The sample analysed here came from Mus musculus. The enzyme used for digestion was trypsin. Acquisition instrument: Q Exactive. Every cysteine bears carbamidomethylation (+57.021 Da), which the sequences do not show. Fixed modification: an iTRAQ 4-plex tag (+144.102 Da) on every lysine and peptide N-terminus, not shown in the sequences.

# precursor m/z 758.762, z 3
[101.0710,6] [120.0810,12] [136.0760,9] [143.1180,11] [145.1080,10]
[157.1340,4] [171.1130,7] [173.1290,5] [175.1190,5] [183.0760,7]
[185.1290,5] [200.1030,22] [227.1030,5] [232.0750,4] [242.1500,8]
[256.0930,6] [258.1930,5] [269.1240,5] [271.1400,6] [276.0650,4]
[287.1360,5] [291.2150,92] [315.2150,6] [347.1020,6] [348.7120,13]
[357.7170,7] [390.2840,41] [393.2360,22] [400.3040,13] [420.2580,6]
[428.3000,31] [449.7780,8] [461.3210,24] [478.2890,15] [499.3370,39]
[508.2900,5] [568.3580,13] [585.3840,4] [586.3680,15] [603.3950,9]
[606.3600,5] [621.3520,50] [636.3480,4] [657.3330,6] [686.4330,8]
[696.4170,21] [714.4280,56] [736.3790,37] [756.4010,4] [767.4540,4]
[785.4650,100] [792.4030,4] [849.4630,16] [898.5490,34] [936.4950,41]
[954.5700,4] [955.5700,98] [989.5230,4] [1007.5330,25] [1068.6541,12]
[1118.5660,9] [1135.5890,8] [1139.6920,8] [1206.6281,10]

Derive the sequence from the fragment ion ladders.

For precursor m/z 758.762 and charge 3+: neutral mass 2273.264 Da.

y ladder, starting at 19.018 for water plus a proton, read from the C-terminus:
y1 291.2150: +272.1972 = K(+144.10)
y2 390.2840: +99.0690 = V
y3 461.3210: +71.0370 = A
y4 621.3520: +160.0310 = C(+57.02)
y5 736.3790: +115.0270 = D
y6 849.4630: +113.0840 = L/I
y7 936.4950: +87.0320 = S
y8 1007.5330: +71.0380 = A
y9 1135.5890: +128.0560 = Q
y10 1206.6281: +71.0391 = A
From the last y ion to the intact peptide (MH+): 1067.64 = unidentified residues

Series: b; read from: N-terminus; start: a proton (1.007):
b1 258.1930: +257.1857 = L/I with the terminal +144.10
b2 315.2150: +57.0220 = G
b3 428.3000: +113.0850 = L/I
b4 499.3370: +71.0370 = A
b5 586.3680: +87.0310 = S
b6 714.4280: +128.0600 = Q
b7 785.4650: +71.0370 = A
b8 898.5490: +113.0840 = L/I
b9 955.5700: +57.0210 = G
b10 1068.6541: +113.0841 = L/I
b11 1139.6920: +71.0379 = A

The matched sequence, IGIASQALGIAQASLDCAVK, has a theoretical mass of 2273.266 Da. Note that the steps do not separate L from I.

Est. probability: 99%
Annotation: 101.07 Imm-Q, 143.12 int GI-28, 145.11 tag ion, 157.13 int IA-28, 171.11 int GI, 185.13 int IA, 200.10 int QA, 232.08 int CA, 242.15 int GIA, 258.19 b1, 269.12 int ASQ-18, 271.14 int AQA, 276.07 int DC, 287.14 int ASQ, 291.22 y1, 315.22 b2, 347.10 int DCA, 390.28 y2, 400.30 a3, 428.30 b3, 461.32 y3, 499.34 b4, 568.36 b5-18, 586.37 b5, 621.35 y4, 686.43 a6, 696.42 b6-18, 714.43 b6, 736.38 y5, 767.45 b7-18, 785.47 b7, 849.46 y6, 898.55 b8, 936.50 y7, 955.57 b9, 989.52 y8-18, 1007.53 y8, 1068.65 b10, 1118.57 y9-17, 1135.59 y9, 1139.69 b11, 1206.63 y10